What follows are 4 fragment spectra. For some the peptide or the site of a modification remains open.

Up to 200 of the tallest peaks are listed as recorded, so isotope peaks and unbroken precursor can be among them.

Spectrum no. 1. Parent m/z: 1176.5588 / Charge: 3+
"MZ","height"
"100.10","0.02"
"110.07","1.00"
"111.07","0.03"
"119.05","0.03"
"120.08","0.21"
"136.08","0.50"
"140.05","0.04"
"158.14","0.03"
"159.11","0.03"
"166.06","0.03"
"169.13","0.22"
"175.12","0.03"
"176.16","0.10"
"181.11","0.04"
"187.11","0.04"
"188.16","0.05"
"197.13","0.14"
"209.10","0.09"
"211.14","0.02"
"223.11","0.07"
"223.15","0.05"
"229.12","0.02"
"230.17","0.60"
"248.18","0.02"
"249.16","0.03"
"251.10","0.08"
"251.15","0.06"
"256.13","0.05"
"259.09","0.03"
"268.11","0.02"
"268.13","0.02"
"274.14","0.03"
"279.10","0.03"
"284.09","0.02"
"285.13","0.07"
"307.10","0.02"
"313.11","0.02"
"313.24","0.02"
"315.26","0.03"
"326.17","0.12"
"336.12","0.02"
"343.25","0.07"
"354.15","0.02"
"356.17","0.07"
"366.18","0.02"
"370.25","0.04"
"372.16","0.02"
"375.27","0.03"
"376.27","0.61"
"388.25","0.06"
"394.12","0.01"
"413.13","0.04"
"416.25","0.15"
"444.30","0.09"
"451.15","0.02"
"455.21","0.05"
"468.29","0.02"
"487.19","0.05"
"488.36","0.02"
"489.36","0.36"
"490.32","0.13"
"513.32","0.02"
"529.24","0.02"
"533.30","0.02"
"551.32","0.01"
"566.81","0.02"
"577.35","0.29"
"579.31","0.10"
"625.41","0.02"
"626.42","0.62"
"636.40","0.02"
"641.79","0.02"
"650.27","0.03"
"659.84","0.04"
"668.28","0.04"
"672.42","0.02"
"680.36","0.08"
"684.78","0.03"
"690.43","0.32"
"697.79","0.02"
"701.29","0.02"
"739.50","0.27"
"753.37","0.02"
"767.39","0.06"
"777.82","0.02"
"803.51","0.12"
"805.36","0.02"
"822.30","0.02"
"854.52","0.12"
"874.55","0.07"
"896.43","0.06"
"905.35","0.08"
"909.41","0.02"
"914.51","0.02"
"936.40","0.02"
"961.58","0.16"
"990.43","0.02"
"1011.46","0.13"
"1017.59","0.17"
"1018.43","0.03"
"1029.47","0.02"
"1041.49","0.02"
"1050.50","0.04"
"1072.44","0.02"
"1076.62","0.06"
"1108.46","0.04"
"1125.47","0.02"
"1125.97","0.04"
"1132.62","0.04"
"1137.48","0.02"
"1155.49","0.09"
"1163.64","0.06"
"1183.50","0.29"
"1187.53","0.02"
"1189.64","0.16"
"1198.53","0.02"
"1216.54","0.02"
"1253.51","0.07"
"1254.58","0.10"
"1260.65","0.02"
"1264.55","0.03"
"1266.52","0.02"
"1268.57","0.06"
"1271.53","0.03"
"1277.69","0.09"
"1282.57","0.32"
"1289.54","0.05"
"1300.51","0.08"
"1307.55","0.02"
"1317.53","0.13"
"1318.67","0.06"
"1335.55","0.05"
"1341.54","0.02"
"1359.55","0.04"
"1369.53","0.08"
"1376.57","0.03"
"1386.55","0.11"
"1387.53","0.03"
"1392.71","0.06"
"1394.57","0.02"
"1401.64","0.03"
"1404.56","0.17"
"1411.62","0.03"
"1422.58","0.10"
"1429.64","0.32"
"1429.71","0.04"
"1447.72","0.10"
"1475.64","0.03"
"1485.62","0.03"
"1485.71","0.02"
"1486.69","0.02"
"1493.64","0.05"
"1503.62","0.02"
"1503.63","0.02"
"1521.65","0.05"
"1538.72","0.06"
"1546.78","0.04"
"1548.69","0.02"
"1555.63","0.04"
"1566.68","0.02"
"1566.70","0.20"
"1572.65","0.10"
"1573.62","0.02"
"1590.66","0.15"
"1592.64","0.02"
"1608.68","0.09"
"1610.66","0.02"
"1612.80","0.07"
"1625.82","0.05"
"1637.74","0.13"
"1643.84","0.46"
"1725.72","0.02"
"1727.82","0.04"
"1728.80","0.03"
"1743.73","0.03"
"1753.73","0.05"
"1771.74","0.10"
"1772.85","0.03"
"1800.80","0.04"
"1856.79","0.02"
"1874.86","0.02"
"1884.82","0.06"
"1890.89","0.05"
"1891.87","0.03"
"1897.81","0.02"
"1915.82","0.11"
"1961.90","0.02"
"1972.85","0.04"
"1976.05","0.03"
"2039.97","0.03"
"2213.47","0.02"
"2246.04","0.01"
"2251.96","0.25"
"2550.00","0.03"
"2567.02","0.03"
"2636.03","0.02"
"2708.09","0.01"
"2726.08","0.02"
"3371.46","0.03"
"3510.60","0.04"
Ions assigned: 376.27: y1+ +K[TMT6plex], 490.32: y2+ +N, 577.35: y3+ +S, 690.43: y4+ +L, 803.51: y5+ +I, 874.55: y6+ +A, 961.58: y7+ +S, 1076.62: y8+ +D, 1163.64: y9+ +S, 1277.69: y10+ +N, 1392.71: y11+ +D, 1612.80: y13+ +GY, 1727.82: y14+ +D, 1890.89: y15+ +Y, 2246.04: y18+ +FHA, 416.25: b1+ +[TMT6plex]-W, 579.31: b2+ +Y, 680.36: b3+ +T, 767.39: b4+ +S, 896.43: b5+ +E, 1011.46: b6+ +D, 1183.50: b8+ +DG, 1282.57: b9+ +V, 1429.64: b10+ +F, 1566.70: b11+ +H, 1637.74: b12+ +A, 1800.80: b13+ +Y, 1915.82: b14+ +D, 1972.85: b15+ +G, 1125.97: b17++ +YD, 2567.02: b20+ +NSD, 672.42: y4-H2O+, 1260.65: y10-NH3+, 1264.55: b9-H2O+, 1411.62: b10-H2O+, 1548.69: b11-H2O+, 1897.81: b14-H2O+, 2550.00: b20-NH3+, 2708.09: b22-NH3+, 388.25: a1+, 551.32: a2+, 1254.58: a9+, 181.11: internal HA-CO, 209.10: internal HA, 251.10: internal YD-CO, 279.10: internal YD, 285.13: internal FH, 336.12: internal YDG, 356.17: internal FHA, 372.16: internal HAY, 451.15: internal DGYD, 487.19: internal HAYD, 110.07: H immonium, 120.08: F immonium, 136.08: Y immonium, 230.17: tag ion, 111.07: H immonium 13C
Call: [TMT6plex]-WYTSEDDGVFHAYDGYDNSDSAILSNK[TMT6plex]
Confidence: 0.90
Formula: C151[13C]8H225N35[15N]2O54
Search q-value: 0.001
From protein: MACPF domain-containing protein (NEMVEDRAFT_v1g204809, A7S0A0)
Position in protein: 638-664

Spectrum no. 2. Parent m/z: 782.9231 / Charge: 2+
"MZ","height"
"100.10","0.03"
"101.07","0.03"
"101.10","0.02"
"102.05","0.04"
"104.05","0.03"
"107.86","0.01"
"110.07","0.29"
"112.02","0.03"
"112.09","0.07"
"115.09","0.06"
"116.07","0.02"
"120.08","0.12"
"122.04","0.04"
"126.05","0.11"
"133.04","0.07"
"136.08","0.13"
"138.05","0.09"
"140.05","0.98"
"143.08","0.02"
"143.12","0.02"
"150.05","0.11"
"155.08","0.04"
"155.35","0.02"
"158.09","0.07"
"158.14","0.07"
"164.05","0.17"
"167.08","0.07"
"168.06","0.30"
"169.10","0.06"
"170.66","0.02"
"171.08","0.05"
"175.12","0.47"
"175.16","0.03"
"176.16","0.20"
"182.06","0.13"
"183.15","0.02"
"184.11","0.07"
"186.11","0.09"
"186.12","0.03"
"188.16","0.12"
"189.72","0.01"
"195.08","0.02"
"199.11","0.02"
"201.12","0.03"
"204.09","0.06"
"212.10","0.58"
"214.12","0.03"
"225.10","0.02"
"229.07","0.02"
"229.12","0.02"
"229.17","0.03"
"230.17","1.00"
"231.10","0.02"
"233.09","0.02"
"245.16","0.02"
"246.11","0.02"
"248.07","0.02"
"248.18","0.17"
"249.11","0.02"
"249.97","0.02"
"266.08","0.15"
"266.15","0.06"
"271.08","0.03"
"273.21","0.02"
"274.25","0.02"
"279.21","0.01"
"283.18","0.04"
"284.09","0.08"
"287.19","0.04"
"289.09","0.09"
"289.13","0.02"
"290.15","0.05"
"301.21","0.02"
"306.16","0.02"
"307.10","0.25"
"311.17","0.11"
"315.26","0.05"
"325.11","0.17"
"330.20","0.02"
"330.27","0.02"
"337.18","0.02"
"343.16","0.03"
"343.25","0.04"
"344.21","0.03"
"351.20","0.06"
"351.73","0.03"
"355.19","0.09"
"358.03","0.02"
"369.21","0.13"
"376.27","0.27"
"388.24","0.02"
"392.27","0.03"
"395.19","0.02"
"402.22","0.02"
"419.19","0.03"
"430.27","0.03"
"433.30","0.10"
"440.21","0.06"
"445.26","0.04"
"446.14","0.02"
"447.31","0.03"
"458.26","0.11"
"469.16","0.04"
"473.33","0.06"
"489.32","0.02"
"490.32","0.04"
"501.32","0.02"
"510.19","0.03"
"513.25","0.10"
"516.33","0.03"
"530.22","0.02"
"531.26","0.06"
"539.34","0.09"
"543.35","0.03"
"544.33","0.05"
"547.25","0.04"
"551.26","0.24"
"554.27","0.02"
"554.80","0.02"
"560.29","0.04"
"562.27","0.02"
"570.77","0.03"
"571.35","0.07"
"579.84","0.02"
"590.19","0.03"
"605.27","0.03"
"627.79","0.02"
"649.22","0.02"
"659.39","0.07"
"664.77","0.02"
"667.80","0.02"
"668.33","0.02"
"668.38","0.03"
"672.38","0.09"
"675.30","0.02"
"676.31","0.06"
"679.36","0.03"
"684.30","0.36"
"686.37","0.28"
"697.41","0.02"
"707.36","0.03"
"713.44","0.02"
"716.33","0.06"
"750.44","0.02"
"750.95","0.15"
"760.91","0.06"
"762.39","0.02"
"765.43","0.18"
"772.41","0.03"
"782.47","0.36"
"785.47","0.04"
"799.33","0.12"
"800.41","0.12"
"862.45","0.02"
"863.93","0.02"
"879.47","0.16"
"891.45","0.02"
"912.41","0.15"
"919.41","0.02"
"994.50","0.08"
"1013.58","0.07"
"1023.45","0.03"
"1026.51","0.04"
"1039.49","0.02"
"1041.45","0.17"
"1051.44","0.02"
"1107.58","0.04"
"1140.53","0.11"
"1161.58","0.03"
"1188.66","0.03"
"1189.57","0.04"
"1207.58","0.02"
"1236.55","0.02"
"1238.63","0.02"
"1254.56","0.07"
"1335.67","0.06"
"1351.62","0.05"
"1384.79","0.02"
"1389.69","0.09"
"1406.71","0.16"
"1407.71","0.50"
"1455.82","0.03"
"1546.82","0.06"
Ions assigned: 376.27: y1+ +K[TMT6plex], 539.34: y2+ +Y, 668.38: y3+ +E, 765.43: y4+ +P, 879.47: y5+ +N, 994.50: y6+ +D, 1107.58: y7+ +I, 1238.63: y8+ +M, 458.26: b2+ +[TMT6plex]-PM, 571.35: b3+ +I, 686.37: b4+ +D, 800.41: b5+ +N, 1026.51: b7+ +PE, 1189.57: b8+ +Y, 862.45: y5-NH3+, 430.27: a2+, 543.35: a3+, 772.41: a5+, 1161.58: a8+, 102.05: E immonium, 104.05: M immonium, 136.08: Y immonium, 230.17: tag ion
Call: [TMT6plex]-PMIDNPEYK[TMT6plex]
Confidence: 0.75

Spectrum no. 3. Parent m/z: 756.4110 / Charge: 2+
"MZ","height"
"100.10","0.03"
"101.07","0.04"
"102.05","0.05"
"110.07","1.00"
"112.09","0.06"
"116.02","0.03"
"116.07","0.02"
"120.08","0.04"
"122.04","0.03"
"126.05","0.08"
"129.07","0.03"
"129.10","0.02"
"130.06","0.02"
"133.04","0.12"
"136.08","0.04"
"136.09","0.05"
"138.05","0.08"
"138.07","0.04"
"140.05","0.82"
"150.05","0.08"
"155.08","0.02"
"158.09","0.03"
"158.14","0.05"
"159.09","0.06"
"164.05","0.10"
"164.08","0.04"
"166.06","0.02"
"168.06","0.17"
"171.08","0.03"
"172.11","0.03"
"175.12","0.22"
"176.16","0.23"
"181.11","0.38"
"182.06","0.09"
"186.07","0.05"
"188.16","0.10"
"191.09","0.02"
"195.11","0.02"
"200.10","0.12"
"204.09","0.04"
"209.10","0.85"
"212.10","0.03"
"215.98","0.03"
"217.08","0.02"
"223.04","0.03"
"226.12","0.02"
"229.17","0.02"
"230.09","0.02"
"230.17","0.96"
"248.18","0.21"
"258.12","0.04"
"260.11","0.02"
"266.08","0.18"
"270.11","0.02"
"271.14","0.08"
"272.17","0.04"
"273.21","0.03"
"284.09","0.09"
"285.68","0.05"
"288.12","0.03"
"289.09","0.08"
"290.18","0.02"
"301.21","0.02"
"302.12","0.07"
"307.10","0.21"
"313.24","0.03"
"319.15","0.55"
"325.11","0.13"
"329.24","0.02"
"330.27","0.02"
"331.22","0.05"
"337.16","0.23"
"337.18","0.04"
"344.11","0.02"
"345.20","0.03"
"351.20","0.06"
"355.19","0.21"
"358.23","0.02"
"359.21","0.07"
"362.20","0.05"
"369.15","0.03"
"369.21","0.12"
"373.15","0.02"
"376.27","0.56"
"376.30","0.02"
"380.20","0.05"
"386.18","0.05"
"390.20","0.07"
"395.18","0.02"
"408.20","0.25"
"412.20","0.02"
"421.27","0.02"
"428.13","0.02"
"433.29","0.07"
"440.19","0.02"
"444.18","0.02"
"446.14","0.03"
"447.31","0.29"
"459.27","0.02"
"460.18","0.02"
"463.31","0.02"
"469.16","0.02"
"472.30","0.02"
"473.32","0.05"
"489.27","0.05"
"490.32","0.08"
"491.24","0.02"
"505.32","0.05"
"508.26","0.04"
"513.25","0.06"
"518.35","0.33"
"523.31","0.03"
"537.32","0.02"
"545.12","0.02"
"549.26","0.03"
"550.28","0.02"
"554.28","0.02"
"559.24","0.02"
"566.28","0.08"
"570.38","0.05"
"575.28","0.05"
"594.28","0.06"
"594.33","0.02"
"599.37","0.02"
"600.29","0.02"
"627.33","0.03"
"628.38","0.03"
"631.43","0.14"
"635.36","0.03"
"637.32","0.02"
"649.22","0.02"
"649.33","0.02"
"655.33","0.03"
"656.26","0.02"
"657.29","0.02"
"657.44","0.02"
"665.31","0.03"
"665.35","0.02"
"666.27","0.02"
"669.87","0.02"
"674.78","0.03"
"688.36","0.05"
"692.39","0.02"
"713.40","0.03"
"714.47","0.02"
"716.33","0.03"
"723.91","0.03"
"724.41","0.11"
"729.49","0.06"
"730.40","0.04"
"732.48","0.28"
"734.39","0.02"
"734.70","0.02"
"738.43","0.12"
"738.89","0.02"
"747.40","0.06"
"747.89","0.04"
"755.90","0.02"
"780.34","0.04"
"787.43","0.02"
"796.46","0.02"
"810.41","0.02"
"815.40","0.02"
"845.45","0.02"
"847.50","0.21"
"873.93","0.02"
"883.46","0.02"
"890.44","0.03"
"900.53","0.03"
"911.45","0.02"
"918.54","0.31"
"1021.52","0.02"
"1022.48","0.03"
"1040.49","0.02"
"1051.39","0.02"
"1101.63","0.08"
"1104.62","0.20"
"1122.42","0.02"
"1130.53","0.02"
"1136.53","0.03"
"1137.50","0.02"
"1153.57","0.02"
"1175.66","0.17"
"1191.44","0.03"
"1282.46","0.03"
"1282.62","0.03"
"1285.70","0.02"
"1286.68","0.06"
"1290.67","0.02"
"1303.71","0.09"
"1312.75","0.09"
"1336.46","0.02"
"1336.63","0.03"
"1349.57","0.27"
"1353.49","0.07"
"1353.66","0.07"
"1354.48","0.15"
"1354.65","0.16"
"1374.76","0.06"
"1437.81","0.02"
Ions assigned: 376.27: y1+ +K[TMT6plex], 447.31: y2+ +A, 518.35: y3+ +A, 631.43: y4+ +L, 732.48: y5+ +T, 847.50: y6+ +D, 918.54: y7+ +A, 1104.62: y8+ +W, 1175.66: y9+ +A, 1303.71: y10+ +Q, 1374.76: y11+ +A, 209.10: b2+ +HA, 337.16: b3+ +Q, 408.20: b4+ +A, 594.28: b5+ +W, 665.31: b6+ +A, 780.34: b7+ +D, 714.47: y5-H2O+, 900.53: y7-H2O+, 1285.70: y10-H2O+, 1286.68: y10-NH3+, 191.09: b2-H2O+, 319.15: b3-H2O+, 181.11: a2+, 380.20: a4+, 566.28: a5+, 637.32: a6+, 747.40: precursor-H2O++, 172.11: internal AQ-CO, 200.10: internal AQ, 217.08: internal DT, 258.12: internal AW, 270.11: internal ADT-H2O, 271.14: internal AQA, 288.12: internal ADT, 373.15: internal WAD, 386.18: internal QAW, 444.18: internal AWAD, 101.07: Q immonium, 110.07: H immonium, 159.09: W immonium, 230.17: tag ion
Call: HAQAWADTLAAK[TMT6plex]
Confidence: 0.99
Formula: C65[13C]4H107N18[15N]O19
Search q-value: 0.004
From protein: SCP domain-containing protein (NEMVEDRAFT_v1g243143, A7S659)
Position in protein: 60-71

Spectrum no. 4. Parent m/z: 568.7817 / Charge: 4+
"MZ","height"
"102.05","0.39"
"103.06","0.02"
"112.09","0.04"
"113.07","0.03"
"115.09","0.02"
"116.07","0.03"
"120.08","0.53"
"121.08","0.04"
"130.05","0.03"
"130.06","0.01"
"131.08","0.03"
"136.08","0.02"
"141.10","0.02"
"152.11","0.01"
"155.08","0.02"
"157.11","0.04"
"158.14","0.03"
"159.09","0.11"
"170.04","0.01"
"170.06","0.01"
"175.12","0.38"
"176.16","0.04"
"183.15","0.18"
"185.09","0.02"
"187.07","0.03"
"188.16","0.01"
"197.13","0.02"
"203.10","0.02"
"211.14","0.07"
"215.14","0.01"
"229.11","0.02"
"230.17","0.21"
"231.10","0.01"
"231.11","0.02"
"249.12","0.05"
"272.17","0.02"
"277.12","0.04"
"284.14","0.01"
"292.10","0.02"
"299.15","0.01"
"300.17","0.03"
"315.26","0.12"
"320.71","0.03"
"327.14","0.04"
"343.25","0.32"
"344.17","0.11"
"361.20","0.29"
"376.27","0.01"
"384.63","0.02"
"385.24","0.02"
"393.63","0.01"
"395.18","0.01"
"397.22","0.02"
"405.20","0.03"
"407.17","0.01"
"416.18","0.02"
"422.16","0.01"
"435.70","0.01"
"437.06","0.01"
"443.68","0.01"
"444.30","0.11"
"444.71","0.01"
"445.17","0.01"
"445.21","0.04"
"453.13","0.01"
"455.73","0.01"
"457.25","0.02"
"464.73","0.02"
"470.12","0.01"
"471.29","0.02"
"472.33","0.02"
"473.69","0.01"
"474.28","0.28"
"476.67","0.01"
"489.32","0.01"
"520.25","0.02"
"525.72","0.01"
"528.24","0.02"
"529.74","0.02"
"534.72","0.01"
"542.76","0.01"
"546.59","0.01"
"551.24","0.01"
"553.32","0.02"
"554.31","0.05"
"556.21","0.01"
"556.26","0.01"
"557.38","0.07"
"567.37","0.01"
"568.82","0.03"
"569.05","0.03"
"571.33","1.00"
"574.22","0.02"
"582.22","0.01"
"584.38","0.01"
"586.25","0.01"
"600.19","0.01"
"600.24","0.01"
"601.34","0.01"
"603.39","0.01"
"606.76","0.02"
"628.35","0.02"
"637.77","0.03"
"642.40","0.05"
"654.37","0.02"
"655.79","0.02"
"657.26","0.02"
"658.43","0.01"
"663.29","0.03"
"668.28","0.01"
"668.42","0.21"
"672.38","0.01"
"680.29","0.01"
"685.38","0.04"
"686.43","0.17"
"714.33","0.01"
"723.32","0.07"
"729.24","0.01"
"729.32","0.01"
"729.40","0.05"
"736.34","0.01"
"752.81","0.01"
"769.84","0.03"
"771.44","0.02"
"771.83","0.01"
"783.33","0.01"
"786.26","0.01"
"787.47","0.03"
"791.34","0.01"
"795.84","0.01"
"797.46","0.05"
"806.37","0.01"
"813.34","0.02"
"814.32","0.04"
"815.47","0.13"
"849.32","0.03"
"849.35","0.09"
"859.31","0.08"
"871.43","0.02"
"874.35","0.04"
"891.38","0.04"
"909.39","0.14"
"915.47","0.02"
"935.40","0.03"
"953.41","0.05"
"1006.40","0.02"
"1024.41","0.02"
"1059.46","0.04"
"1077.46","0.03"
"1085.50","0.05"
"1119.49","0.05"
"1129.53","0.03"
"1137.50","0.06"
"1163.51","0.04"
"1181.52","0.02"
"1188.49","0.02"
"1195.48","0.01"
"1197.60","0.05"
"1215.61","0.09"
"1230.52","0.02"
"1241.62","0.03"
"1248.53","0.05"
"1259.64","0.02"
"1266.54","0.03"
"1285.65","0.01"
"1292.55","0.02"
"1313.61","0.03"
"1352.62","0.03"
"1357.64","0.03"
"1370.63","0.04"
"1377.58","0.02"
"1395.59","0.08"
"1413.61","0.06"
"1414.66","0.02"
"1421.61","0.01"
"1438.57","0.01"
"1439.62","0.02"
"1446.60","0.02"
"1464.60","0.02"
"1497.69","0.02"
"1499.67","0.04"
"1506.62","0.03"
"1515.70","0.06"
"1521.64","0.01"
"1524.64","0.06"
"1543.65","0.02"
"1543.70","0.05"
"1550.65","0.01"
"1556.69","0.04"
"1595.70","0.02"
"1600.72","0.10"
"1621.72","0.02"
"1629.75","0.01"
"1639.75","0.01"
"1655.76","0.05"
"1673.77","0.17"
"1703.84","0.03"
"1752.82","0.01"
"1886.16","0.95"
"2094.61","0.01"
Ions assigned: 175.12: y1+ +R, 361.20: y2+ +W, 474.28: y3+ +L, 571.33: y4+ +P, 672.38: y5+ +T, 729.40: y6+ +G, 915.47: y8+ +GE, 534.72: y9++ +D[Cation:Ca], 1181.52: y10+ +L, 655.79: y11++ +E, 729.32: y12++ +F, 343.25: b1+ +[TMT6plex]-I, 686.43: b4+ +ELT, 815.47: b5+ +E, 1357.64: b9+, 1414.66: b10+ +G, 1543.70: b11+ +E, 1600.72: b12+ +G, 157.11: y1-H2O+, 344.17: y2-NH3+, 457.25: y3-NH3+, 553.32: y4-H2O+, 554.31: y4-NH3+, 654.37: y5-H2O+, 525.72: y9-H2O++, 1163.51: y10-H2O+, 1292.55: y11-H2O+, 1439.62: y12-H2O+, 668.42: b4-H2O+, 797.46: b5-H2O+, 315.26: a1+, 444.30: a2+, 557.38: a3+, 658.43: a4+, 787.47: a5+, 1515.70: a11+, 183.15: internal PL-CO, 187.07: internal GE, 197.13: internal LT-H2O, 203.10: internal TE-CO, 211.14: internal PL, 215.14: internal LT, 231.10: internal TE, 249.12: internal EF-CO, 272.17: internal LW-CO, 277.12: internal EF, 300.17: internal LW, 397.22: internal PLW, 453.13: internal ELD[Cation:Ca]G, 102.05: E immonium, 112.09: R-NH3 immonium, 120.08: F immonium, 159.09: W immonium, 230.17: tag ion, 103.06: E immonium 13C, 121.08: F immonium 13C
Call: [TMT6plex]-IELTEFELDGEGTPLWR with a calcium ion in place of two protons (+37.947 Da); the site is not settled
Confidence: 0.90
From protein: C2 domain-containing protein (NEMVEDRAFT_v1g166469, A7S4W3)
Position in protein: 112-128

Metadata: The analysed material came from Nematostella vectensis. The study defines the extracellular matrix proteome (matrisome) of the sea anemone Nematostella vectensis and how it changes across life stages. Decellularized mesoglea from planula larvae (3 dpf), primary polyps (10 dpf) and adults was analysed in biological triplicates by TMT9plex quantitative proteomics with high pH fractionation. The proteins had been digested by trypsin. These spectra were measured on Q Exactive.